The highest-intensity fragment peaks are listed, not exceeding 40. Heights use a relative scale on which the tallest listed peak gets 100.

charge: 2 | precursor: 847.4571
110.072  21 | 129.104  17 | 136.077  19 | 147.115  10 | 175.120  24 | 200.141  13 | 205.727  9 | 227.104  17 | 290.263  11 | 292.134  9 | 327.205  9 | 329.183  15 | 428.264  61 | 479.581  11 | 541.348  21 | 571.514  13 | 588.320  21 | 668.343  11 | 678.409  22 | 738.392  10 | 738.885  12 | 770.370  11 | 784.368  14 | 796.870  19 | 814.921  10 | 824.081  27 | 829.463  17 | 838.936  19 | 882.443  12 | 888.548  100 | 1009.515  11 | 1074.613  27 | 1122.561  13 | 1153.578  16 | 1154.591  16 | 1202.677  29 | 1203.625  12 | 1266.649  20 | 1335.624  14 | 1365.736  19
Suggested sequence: LSQYQE[Carbamidomethyl]PLHLPGVR (high)
Modified residues: carbamidomethylation on E6; Formula: C76H120N22O22; Monoisotopic mass: 1692.8948 Da; Matched intensity: 58%; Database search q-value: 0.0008; Observed mass: 1692.900 Da; Order not shown by the fragments: L1-Q3, P7-L8, P11-V13
Identified fragments:
110.072  21 [Imm-H] | 129.104  17 [none] | 136.077  19 [Imm-Y] | 147.115  10 [none] | 175.120  24 [y1+] | 200.141  13 [none] | 205.727  9 [none] | 227.104  17 [none] | 290.263  11 [none] | 292.134  9 [int(QY)] | 327.205  9 [none] | 329.183  15 [b3+] | 428.264  61 [y4+] | 479.581  11 [none] | 541.348  21 [y5+] | 571.514  13 [none] | 588.320  21 [none] | 668.343  11 [none] | 678.409  22 [y6+] | 738.392  10 [y12-H2O++] | 738.885  12 [y12-NH3++] | 770.370  11 [none] | 784.368  14 [none] | 796.870  19 [none] | 814.921  10 [none] | 824.081  27 [none] | 829.463  17 [none] | 838.936  19 [none] | 882.443  12 [none] | 888.548  100 [y8+] | 1009.515  11 [none] | 1074.613  27 [y9+] | 1122.561  13 [none] | 1153.578  16 [b9+] | 1154.591  16 [b9+ isotope] | 1202.677  29 [y10+] | 1203.625  12 [none] | 1266.649  20 [b10+] | 1335.624  14 [none] | 1365.736  19 [y11+]

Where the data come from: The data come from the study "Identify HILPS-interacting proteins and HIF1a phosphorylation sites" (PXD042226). The origin of the sample is Homo sapiens. Sample conditions: material: RNA pull-down eluate; treatment: bait: biotinylated antisense HILPS RNA (control). The peptides result from digestion with trypsin. Instrument used: Q Exactive. Fragmentation used: HCD.